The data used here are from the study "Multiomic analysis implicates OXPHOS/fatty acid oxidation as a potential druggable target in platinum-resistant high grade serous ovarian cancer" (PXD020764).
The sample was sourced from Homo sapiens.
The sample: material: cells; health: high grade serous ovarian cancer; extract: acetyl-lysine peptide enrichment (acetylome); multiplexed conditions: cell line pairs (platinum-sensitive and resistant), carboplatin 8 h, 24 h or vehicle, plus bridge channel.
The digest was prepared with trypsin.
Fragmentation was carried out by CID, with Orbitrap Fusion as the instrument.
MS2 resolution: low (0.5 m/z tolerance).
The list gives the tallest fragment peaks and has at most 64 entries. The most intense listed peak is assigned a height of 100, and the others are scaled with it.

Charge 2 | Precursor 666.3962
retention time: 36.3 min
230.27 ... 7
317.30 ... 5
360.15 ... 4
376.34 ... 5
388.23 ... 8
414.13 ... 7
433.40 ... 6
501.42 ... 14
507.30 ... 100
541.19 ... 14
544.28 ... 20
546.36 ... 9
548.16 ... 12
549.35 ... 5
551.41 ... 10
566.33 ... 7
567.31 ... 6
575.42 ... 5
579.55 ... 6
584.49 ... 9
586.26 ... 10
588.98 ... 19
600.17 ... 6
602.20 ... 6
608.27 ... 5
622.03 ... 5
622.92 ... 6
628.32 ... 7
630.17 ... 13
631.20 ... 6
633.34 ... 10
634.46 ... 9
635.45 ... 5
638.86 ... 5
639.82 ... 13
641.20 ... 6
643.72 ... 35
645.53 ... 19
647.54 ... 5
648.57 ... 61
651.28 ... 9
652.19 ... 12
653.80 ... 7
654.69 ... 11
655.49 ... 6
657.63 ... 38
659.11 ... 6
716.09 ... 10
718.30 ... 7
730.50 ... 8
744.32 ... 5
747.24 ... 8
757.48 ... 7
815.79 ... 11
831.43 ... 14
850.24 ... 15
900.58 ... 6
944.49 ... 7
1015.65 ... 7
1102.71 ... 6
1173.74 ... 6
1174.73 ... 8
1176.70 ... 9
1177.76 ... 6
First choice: [TMT6plex]-SAISAAK[Acetyl]TGVR (prob. 0.99)
Modifications: a TMT 6/10/11-plex tag on the N-terminus and acetylation on K7
Elemental formula: C54[13C]4H103N16[15N]O18
Monoisotopic mass: 1330.7772 Da
Precursor mass error: +0.5 ppm
Cleavages seen: 6 of 10
Protein: Nucleolar and spindle-associated protein 1 (NUSAP1, Q9BXS6)
Residues: 273-283
Organism: Homo sapiens
Order not shown by the fragments: T8-R11
Explained peaks:
  744.32 y(7)
  831.43 y(8)
  944.49 y(9)
  1015.65 y(10)
  317.30 b(1)
  388.23 b(2)
  501.42 b(3)
  730.50 b(6)
  900.58 b(7)
  584.49 y(5)-H2O
  360.15 a(2)
  657.63 p-H2O(2+)